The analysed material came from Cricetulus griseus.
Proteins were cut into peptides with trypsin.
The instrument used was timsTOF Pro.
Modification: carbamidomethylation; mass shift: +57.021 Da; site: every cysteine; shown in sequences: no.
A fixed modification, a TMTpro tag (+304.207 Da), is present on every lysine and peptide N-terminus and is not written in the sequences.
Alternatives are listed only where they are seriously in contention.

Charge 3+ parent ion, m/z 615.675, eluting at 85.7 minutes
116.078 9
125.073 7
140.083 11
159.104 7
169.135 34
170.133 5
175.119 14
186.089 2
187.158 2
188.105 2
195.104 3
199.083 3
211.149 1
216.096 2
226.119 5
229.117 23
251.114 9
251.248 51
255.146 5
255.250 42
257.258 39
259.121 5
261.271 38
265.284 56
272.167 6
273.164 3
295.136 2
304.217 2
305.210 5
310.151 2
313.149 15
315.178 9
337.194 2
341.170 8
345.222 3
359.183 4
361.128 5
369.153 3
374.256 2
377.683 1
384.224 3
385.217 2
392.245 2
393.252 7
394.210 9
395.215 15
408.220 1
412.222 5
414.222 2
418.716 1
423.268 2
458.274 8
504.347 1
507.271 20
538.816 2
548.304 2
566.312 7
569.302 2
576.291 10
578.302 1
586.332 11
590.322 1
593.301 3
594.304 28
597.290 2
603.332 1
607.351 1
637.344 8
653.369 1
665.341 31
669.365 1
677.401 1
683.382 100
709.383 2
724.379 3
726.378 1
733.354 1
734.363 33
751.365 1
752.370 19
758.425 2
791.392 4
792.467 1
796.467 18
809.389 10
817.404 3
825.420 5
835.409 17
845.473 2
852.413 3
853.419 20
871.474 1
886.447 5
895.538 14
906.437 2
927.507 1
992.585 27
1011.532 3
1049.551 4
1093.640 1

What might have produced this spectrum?
SDSASTPVIPQSVPR
Match probability: 0.99

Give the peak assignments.
y1 at 175.119, int. QS at 216.096, int. PQ at 226.119, y2-NH3 at 255.146, y2 at 272.167, int. PQS at 313.149, b1 at 392.245, y4 at 458.274, b2 at 507.271, y10-NH3++ at 538.816, a3 at 566.312, y5-NH3 at 569.302, b3-H2O at 576.291, y5 at 586.332, b3 at 594.304, a4 at 637.344, b4 at 665.341, y6 at 683.382, a5 at 724.379, b5-H2O at 734.363, b5 at 752.370, y7 at 796.467, a6 at 825.420, b6-H2O at 835.409, b6 at 853.419, y8 at 895.538, y9 at 992.585, b8 at 1049.551, y10 at 1093.640

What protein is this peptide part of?
Eukaryotic translation initiation factor 2A (Eif2a, A0A8C2MH21), residues 513 to 527 (not unique: other genes encoding it, 1).

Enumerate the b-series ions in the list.
b1, b2, b3, b4, b5, b6 and b8.

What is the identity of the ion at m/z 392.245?
The peak at m/z 392.245 is assigned to b1, which represents the first residue (S), charge 1+.